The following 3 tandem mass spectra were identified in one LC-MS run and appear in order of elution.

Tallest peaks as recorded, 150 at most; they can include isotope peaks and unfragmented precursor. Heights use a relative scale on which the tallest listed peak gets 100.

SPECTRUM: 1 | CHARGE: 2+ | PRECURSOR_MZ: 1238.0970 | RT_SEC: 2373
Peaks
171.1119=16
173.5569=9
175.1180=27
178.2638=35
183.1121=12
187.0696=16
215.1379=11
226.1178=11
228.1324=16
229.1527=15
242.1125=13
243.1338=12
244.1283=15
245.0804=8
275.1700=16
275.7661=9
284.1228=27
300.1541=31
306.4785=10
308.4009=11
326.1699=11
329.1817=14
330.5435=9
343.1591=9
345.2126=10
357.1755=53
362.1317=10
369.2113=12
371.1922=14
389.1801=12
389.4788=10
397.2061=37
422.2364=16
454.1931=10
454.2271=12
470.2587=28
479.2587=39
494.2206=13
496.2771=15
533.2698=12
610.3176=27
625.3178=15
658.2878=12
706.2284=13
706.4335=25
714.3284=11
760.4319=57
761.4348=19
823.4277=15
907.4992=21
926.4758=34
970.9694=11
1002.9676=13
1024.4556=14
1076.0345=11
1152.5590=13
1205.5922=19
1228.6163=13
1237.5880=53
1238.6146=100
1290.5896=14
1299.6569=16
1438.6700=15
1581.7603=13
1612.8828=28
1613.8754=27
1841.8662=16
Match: AVGEIVQDYDSDKM(ox)FPALGFGAK picked at isotope +1
Reliability: fairly confident, 90%
Bond coverage: 9 of 22
Precursor neutral mass: 2474.179 Da (M+1 peak)
Peak annotations: y8+ at 760.4319, b4+ at 357.1755, prec++ at 1237.5880, y5+ at 479.2587, internal GEI at 300.1541, b5+ at 470.2587, y9+ at 907.4992, prec-CH4SO++ at 1205.5922, y8+ isotope at 761.4348, b3+ at 228.1324, y4+ at 422.2364, b2+ at 171.1119, y3+ at 275.1700, y17-CH4SO+ at 1841.8662, a4+ at 329.1817, y18++ at 1002.9676, y18-CH4SO++ at 970.9694, internal VQD at 343.1591

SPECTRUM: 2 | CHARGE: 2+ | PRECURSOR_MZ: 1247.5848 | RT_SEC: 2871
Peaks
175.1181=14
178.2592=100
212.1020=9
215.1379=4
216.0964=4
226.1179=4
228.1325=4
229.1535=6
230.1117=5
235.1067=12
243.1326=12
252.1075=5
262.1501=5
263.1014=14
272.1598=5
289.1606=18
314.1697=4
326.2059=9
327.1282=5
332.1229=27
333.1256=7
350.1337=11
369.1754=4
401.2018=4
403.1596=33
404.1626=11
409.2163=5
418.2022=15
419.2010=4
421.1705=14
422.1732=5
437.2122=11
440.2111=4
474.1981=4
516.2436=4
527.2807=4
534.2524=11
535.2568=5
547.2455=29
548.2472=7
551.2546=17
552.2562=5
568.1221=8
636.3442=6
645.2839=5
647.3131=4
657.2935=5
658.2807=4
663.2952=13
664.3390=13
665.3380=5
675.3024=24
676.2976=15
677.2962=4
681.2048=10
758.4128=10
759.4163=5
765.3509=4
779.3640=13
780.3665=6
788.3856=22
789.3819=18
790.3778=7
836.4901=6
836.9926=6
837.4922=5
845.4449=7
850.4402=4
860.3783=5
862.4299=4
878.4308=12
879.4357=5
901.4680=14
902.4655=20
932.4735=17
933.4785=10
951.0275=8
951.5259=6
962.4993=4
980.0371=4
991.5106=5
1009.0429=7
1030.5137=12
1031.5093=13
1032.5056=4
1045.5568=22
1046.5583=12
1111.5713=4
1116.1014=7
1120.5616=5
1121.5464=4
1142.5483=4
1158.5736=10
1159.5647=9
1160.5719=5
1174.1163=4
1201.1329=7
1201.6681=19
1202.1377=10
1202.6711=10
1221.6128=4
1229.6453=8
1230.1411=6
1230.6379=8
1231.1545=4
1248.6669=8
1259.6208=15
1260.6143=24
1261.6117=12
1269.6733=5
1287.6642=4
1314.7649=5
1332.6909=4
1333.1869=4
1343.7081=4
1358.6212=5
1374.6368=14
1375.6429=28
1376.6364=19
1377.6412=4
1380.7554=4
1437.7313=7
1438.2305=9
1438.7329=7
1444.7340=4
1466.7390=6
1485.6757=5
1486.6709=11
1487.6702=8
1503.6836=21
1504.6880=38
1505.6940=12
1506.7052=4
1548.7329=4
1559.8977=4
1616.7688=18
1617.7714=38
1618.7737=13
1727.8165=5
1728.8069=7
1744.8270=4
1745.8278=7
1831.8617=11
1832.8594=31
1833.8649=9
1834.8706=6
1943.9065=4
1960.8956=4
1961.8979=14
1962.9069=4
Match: DFSALESQLQ(deam)DTQELLQEENR
Reliability: fairly confident, 95%
Bond coverage: 19 of 20
Precursor neutral mass: 2493.155 Da
Peak annotations: y12+ isotope at 1504.6880, b4-H2O+ at 403.1596, y4+ at 547.2455, b3-H2O+ at 332.1229, y5+ at 675.3024, y6+ at 788.3856, y12+ at 1503.6836, y6+ isotope at 789.3819, y13+ at 1616.7688, y2+ at 289.1606, y10+ at 1259.6208, y3+ at 418.2022, b2+ at 263.1014, y7+ at 901.4680, y1+ at 175.1181, b4+ at 421.1705, y11+ at 1374.6368, y8+ isotope at 1031.5093, b6+ at 663.2952, y8+ at 1030.5137, y12+ 2nd isotope at 1505.6940, a2+ at 235.1067, b3+ at 350.1337, b4-H2O+ isotope at 404.1626, y12-NH3+ at 1486.6709, y15+ at 1831.8617, b5+ at 534.2524, y9+ at 1158.5736, y12-NH3+ isotope at 1487.6702, y4+ isotope at 548.2472, y14+ isotope at 1745.8278, y14-NH3+ isotope at 1728.8069, b3-H2O+ isotope at 333.1256, y5-H2O+ at 657.2935, internal SAL at 272.1598, b6-H2O+ at 645.2839, b8-H2O+ at 860.3783, y12-H2O+ at 1485.6757, y14-NH3+ at 1727.8165, b4+ isotope at 422.1732, b5+ isotope at 535.2568, internal ALE at 314.1697, y12+ 3rd isotope at 1506.7052, internal SALE at 401.2018, y16+ at 1960.8956, y5-NH3+ at 658.2807, y14+ at 1744.8270, y8+ 2nd isotope at 1032.5056, b5-H2O+ at 516.2436

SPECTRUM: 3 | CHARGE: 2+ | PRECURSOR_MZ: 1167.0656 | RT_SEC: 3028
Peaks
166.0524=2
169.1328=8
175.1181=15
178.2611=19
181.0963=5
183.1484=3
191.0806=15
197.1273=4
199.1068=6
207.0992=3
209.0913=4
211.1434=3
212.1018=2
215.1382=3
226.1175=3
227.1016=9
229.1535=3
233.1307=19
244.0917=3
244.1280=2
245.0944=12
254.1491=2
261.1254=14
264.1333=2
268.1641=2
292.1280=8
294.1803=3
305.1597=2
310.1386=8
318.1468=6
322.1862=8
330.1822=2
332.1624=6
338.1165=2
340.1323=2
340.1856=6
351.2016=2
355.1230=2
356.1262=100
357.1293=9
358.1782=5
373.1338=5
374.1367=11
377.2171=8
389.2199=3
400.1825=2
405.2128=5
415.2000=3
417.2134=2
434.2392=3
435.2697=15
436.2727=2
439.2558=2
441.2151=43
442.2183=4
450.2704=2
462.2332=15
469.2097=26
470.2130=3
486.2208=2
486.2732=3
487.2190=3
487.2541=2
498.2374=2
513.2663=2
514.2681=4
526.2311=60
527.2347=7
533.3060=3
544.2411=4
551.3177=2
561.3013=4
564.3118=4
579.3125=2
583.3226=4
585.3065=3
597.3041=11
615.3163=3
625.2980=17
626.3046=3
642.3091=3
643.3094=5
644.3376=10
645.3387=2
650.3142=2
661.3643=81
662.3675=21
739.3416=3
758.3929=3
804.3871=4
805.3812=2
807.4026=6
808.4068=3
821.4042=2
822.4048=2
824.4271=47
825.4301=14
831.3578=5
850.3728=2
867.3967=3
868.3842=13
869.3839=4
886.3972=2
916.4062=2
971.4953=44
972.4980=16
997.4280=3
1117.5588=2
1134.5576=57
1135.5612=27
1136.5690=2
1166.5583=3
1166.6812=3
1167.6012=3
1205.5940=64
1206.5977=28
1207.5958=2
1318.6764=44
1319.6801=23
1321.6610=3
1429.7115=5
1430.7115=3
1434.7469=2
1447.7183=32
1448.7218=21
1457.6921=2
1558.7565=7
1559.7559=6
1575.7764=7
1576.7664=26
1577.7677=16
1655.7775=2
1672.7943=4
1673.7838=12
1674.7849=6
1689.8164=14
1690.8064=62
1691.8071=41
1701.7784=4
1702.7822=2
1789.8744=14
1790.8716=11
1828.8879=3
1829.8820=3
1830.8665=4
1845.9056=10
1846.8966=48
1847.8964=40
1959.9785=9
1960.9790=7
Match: EPM(ox)IGVNQ(deam)ELAYFYPELFR
Reliability: fairly confident, 90%
Runners-up: EPM(ox)IGVN(deam)QELAYFYPELFR [doubtful, 5%]
Bond coverage: 17 of 18
Precursor neutral mass: 2332.117 Da
Peak annotations (top candidate): b3-H2O+ at 356.1262, y5+ at 661.3643, y9+ at 1205.5940, y13+ at 1690.8064, b5-H2O+ at 526.2311, y8+ at 1134.5576, y15+ at 1846.8966, y6+ at 824.4271, y10+ at 1318.6764, y7+ at 971.4953, y13+ isotope at 1691.8071, y15+ isotope at 1847.8964, y11+ at 1447.7183, y9+ isotope at 1206.5977, b11-CH4SO+ at 1135.5612, y12+ at 1576.7664, b4-H2O+ at 469.2097, y10+ isotope at 1319.6801, y11+ isotope at 1448.7218, y5+ isotope at 662.3675, internal M(ox)I-CO at 233.1307, b6-H2O+ at 625.2980, y7+ isotope at 972.4980, y12+ isotope at 1577.7677, y3+ at 435.2697, y1+ at 175.1181, y6+ isotope at 825.4301, y14+ at 1789.8744, internal M(ox)I at 261.1254, b8-H2O+ at 868.3842, internal PM(ox) at 245.0944, y13-NH3+ at 1673.7838, b3+ at 374.1367, y14+ isotope at 1790.8716, y5-NH3+ at 644.3376, b2+ at 227.1016, y16+ at 1959.9785, b3-H2O+ isotope at 357.1293, y2+ at 322.1862, b3-CH4SO+ at 310.1386, b5-H2O+ isotope at 527.2347, y16+ isotope at 1960.9790, y12-H2O+ at 1558.7565, internal M(ox)IG at 318.1468, y13-NH3+ isotope at 1674.7849, internal PEL at 340.1856, a2+ at 199.1068, y6-NH3+ at 807.4026, y12-H2O+ isotope at 1559.7559, y11-H2O+ at 1429.7115, internal PM(ox)I at 358.1782, internal NQ(deam)E at 373.1338, b6+ at 643.3094, b5+ at 544.2411, b2-H2O+ at 209.0913, b8-H2O+ isotope at 869.3839, y13-H2O+ at 1672.7943, internal PM(ox)IGV at 514.2681, y4+ at 564.3118, b4+ at 487.2190, b4-H2O+ isotope at 470.2130, y15-H2O+ isotope at 1829.8820, internal PM(ox)IG at 415.2000, internal NQ(deam) at 244.0917, b9-H2O+ at 997.4280, b6-H2O+ isotope at 626.3046, y15-H2O+ at 1828.8879, b7-H2O+ at 739.3416, a6+ at 615.3163, y11-H2O+ isotope at 1430.7115, y6-NH3+ isotope at 808.4068, internal GVNQ(deam) at 400.1825, y9+ 2nd isotope at 1207.5958, y3+ isotope at 436.2727, b6-CH4SO+ at 579.3125, internal M(ox)IGV at 417.2134, b8+ at 886.3972, b11-CH4SO+ isotope at 1136.5690, y5-NH3+ isotope at 645.3387, y2-NH3+ at 305.1597, internal NQ(deam)E-H2O at 355.1230, internal NQ(deam)EL at 486.2208, internal PELF at 487.2541

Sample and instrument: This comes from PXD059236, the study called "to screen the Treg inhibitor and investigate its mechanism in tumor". The sample was prepared from Homo sapiens. The study repurposes the cardiac glycoside Lanatoside C (Lac) as an inhibitor of the FOXP3/RUNX1 complex in regulatory T cells. Lac causes proteasomal degradation of RUNX1. To find the E3 ligase responsible, HEK293T cells expressing tagged RUNX1 were treated with MG132 and Lac, and RUNX1 immunoprecipitates (with IgG control) were analysed by IP-MS in three biological replicates. The sample: strain: HEK293T expressing RUNX1-Clu-Myc; genotype: overexpression of RUNX1-Clu-Myc; treatment: MG132 then Lanatoside C; dose: MG132 5 µM; time: MG132 1 h, then Lanatoside C 6 h. For digestion, trypsin was used. Mass spectrometer: Orbitrap Fusion Lumos. Fragmentation method: HCD.